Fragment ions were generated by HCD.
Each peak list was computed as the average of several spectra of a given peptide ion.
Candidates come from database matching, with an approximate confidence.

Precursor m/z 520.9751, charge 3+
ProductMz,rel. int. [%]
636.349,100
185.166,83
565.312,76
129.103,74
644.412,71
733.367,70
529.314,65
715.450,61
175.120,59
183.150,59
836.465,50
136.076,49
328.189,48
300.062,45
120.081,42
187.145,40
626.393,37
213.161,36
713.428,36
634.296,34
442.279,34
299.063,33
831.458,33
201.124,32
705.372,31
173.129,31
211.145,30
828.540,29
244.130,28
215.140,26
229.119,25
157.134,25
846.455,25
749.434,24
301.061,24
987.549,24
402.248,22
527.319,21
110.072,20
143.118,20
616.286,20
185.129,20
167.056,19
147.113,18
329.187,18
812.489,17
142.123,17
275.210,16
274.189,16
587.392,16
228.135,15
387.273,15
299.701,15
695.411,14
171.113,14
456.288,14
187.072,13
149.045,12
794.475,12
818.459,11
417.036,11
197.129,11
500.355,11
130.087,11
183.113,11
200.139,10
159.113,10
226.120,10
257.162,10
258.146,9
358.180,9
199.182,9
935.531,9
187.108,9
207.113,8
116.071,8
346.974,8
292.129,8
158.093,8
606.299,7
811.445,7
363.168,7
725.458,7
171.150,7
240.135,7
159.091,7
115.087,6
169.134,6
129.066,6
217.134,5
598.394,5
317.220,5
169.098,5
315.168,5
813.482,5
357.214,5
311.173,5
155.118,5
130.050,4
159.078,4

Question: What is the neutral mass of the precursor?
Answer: 1559.903 Da, where the mass equals 3 times (m/z − 1.00728).

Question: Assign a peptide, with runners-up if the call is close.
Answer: VAKDLVVSLAYQVR (0.99)

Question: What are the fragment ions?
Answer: 136.076 immonium Y, 143.118 a2, 158.093 y1-NH3, 171.113 b2, 175.120 y1, 257.162 y2-NH3, 274.189 y2, 315.168 internal-AKD, 328.189 internal-DLV, 329.187 internal-DLV M+1, 357.214 internal-KDL, 363.168 internal-AYQ, 402.248 y3, 456.288 internal-KDLV, 527.319 b5, 565.312 y4, 598.394 a6, 626.393 b6, 636.349 y5, 725.458 b7, 749.434 y6, 794.475 b8-H2O, 812.489 b8, 813.482 b8 M+1, 818.459 y7-H2O, 836.465 y7, 935.531 y8

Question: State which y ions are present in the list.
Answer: y1, y2, y3, y4, y5, y6, y7 and y8.

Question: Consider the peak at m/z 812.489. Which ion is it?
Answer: The ion b8 accounts for m/z 812.489: the first 8 residues (VAKDLVVS), charge 1+.

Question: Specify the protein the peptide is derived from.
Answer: FKBP-type peptidyl-prolyl cis-trans isomerase SlyD (slyD, P0A9K9), residues 3 to 16.